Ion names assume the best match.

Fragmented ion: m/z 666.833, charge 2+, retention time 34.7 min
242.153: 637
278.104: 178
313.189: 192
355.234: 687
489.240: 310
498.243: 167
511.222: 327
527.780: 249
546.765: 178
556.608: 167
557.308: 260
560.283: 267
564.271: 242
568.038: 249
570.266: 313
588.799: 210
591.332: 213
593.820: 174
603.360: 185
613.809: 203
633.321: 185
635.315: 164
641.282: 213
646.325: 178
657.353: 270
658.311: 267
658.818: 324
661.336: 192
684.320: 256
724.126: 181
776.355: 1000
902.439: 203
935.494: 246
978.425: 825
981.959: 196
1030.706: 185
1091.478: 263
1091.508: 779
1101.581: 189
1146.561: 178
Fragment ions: {"489.240": "y4", "560.283": "y5", "776.355": "y7", "978.425": "y8", "1091.508": "y9", "242.153": "b2", "355.234": "b3", "557.308": "b4", "658.311": "p-17^2", "658.818": "p-17^2 M+1"}
Shortlist:
#1 LQIW[+15.9949]DTAGQER: 80%

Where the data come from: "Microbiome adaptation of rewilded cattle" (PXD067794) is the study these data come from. The material is from Bos taurus. Conditions of this sample: material: feces; setting: rewilded free-ranging herd, forest and coastal foraging; extract: microbial cell protein, in-gel tryptic digest. The digestion used trypsin. The data come from timsTOF Pro.